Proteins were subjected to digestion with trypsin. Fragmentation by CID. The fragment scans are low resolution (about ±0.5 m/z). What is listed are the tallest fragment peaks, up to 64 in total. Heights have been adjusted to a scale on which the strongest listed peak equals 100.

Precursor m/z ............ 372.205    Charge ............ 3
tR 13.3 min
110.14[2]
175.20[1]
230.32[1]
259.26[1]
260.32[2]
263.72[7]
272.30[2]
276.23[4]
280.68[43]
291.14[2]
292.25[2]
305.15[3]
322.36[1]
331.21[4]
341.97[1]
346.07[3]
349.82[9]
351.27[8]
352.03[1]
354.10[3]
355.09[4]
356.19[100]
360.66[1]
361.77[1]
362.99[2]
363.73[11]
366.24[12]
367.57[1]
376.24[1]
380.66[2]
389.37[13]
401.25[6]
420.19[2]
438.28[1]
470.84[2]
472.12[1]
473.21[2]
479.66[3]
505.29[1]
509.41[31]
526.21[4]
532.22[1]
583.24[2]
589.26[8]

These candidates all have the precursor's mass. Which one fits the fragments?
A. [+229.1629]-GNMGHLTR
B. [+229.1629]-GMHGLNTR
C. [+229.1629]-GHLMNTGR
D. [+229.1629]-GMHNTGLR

A, which is [+229.1629]-GNMGHLTR.

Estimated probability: 0.99
Peak annotations:
y4++: 263.72
y2: 276.23
b5++: 363.73
precursor-H2O+++: 366.24
y3: 389.37
b2: 401.25
b7++: 470.84
y4: 526.21
b4: 589.26